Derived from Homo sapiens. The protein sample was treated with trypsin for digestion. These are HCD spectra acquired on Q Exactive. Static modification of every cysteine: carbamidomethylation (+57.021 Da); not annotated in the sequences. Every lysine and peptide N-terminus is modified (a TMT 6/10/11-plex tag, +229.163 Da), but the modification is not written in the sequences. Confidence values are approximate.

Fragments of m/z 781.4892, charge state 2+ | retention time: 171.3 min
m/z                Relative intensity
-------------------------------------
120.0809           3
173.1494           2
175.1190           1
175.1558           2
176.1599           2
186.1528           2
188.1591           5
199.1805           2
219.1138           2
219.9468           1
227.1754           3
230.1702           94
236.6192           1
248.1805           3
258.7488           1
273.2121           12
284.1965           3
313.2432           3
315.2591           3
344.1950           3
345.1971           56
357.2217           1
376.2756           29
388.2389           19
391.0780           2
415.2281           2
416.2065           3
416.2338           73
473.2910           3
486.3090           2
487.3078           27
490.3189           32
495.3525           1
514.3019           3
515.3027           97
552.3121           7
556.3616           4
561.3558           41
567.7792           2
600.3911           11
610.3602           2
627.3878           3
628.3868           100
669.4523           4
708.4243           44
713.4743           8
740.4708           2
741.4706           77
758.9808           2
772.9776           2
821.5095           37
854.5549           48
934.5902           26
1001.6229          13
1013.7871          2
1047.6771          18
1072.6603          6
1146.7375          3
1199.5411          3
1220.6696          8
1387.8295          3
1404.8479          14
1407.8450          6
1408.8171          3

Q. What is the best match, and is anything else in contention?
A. DAVLLLFANK
Probability: 99%

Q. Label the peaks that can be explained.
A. [(628.3868, "b4"), (515.3027, "b3"), (230.1702, "intact tag"), (741.4706, "b5"), (416.2338, "b2"), (345.1971, "b1"), (854.5549, "b6"), (708.4243, "y4"), (561.3558, "y3"), (821.5095, "y5"), (490.3189, "y2"), (376.2756, "y1"), (487.3078, "a3"), (934.5902, "y6"), (388.2389, "a2"), (1047.6771, "y7"), (1001.6229, "b7"), (600.3911, "a4"), (713.4743, "a5"), (1072.6603, "b8"), (1146.7375, "y8"), (227.1754, "int. LL"), (120.0809, "imm(F)"), (473.2910, "y2-17"), (284.1965, "int. AVL"), (772.9776, "p-17^2+"), (199.1805, "int. LL-28"), (219.1138, "int. FA")]
Looks chimeric with: IVNLLNDLYTR, 2+, precursor 781.96. Ions: y1 175.1190, y4 552.3121, b3 556.3616, b4 669.4523, y10 1220.6696